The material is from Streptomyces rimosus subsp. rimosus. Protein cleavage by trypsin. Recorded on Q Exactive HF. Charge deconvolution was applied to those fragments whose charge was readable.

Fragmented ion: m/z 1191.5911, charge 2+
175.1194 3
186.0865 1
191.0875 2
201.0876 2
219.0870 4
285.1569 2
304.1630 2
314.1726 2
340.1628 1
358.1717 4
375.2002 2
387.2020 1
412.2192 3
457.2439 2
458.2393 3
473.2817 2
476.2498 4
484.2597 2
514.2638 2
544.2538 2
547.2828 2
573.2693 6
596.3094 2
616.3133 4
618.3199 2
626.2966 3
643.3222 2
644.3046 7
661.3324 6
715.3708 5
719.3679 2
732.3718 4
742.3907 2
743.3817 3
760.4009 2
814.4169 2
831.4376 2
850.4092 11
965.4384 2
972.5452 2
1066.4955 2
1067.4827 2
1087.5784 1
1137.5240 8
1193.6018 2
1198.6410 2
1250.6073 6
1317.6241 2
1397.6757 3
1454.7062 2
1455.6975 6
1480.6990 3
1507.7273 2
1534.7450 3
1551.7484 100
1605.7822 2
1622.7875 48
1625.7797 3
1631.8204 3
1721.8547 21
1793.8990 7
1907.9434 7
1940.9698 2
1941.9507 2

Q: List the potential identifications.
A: FGVTANAVAPGFIATDMTAATAER
Assignment confidence: near certain

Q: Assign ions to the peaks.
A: {"1551.7484": "y15", "1622.7875": "y16", "1721.8547": "y17", "850.4092": "y8", "1137.5240": "y11", "644.3046": "b7-NH3", "661.3324": "b7", "1250.6073": "y12", "573.2693": "b6-NH3", "358.1717": "y3-NH3", "476.2498": "b5", "175.1194": "y1", "1397.6757": "y13", "458.2393": "b5-H2O", "1454.7062": "y14", "814.4169": "b9-NH3", "760.4009": "b8", "831.4376": "b9", "643.3222": "b7-H2O", "1066.4955": "y10", "965.4384": "y9", "375.2002": "y3", "201.0876": "int AE", "285.1569": "int NAV", "547.2828": "y5", "304.1630": "b3", "719.3679": "y7", "618.3199": "y6", "742.3907": "b8-H2O", "387.2020": "b4-H2O", "186.0865": "int AN"}

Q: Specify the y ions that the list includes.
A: y1, y3, y5, y6, y7, y8, y9, y10, y11, y12, y13, y14, y15, y16 and y17.

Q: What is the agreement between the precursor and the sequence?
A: The deviation from the calculated m/z of 1191.5915 is -0.4 ppm.